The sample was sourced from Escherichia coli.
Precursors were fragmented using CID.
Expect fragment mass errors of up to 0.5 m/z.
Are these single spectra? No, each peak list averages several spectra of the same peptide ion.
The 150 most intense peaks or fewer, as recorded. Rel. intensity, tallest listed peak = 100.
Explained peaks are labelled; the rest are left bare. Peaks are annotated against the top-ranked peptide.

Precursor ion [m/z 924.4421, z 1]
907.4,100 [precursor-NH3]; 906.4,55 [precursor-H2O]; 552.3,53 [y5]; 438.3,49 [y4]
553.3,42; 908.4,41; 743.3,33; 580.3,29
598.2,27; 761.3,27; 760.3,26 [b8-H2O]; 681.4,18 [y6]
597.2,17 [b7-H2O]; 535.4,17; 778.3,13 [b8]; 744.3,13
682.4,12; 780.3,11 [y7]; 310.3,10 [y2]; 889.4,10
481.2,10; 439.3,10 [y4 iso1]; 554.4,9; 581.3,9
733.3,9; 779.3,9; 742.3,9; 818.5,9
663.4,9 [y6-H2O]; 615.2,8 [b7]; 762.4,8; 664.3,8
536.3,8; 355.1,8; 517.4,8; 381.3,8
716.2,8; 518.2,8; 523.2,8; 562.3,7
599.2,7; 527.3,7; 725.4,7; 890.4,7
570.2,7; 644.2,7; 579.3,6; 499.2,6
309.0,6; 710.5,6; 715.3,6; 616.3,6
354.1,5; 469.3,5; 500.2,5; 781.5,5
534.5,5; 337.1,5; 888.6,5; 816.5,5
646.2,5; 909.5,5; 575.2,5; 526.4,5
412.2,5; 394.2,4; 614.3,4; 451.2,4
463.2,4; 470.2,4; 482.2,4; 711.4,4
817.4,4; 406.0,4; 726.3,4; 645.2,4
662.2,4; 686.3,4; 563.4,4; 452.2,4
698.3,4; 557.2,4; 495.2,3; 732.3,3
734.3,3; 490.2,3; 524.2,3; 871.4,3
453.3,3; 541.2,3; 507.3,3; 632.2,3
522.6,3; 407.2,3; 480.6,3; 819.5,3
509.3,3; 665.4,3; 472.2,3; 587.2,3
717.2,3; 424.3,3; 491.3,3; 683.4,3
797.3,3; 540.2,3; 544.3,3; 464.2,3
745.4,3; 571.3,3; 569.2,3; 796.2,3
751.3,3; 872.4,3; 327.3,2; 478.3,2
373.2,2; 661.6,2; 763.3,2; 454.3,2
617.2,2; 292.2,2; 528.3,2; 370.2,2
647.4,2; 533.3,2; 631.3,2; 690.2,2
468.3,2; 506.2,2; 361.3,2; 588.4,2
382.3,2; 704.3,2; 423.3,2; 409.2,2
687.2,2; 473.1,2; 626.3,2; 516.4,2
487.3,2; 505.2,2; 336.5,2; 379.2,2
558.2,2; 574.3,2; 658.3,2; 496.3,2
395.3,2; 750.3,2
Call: GSVENGAYK - 99%
Modified residues: none
Theoretical neutral mass: 923.4349 Da
Source protein: Outer membrane protein A (ompA, P0A910)
Position in protein: 86-94
Organism: Escherichia coli